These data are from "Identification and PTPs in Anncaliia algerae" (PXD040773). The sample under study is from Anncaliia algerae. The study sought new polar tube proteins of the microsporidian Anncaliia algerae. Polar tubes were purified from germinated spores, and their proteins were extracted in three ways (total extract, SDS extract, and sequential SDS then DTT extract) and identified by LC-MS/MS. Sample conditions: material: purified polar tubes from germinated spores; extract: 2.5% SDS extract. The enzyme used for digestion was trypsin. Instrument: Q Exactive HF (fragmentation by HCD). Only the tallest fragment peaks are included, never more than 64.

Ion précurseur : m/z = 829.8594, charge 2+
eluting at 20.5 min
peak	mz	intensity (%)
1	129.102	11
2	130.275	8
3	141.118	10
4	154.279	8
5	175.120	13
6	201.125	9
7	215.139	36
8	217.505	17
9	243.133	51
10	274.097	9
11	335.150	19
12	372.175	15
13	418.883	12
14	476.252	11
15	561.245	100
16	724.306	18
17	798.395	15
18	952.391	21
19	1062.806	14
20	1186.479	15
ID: LEETSFNNYPEC(cam)R (0.99)
Mods: carbamidomethylation on C12 | Formula: C70H103N19O26S | Calculated mass: 1657.7042 Da | Bonds covered: 8 of 12 | Source protein: Phosphatidylinositol transfer protein N-terminal domain-containing protein (H312_00779, A0A059F420) | Organism: Anncaliia algerae | Order not fixed by the main ion series: L1-E2, S5-F6, P10-E11
Peaks accounted for:
* 175.120 = y1 +R
* 335.150 = y2 +C(cam)
* 561.245 = y4 +PE
* 724.306 = y5 +Y
* 952.391 = y7 +NN
* 1186.479 = y9 +SF
* 243.133 = b2 +LE
* 372.175 = b3 +E
* 215.139 = a2